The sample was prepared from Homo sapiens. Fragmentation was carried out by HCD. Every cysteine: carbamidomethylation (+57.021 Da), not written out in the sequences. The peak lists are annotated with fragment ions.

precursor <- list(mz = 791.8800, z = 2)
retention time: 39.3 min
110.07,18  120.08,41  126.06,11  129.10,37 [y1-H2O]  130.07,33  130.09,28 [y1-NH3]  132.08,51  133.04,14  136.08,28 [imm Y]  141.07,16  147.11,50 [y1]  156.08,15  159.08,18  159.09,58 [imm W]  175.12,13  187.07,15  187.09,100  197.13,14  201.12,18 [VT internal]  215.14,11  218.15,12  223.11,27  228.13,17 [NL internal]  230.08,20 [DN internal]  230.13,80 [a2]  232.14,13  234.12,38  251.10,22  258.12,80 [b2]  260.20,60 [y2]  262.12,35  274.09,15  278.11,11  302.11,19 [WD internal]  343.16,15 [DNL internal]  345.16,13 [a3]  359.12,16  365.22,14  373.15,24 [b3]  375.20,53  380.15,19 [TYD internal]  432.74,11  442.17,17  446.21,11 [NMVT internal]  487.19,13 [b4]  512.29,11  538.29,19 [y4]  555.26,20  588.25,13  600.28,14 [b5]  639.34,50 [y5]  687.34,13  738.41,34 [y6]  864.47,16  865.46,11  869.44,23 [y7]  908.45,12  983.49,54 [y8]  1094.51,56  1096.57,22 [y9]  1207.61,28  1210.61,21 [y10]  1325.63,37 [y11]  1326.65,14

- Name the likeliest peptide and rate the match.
  AWDNLNMVTYDIK
Conf.: 0.99

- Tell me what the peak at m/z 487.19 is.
  The ion observed at m/z 487.19 is b4. It represents the first 4 residues (AWDN), charge 1+.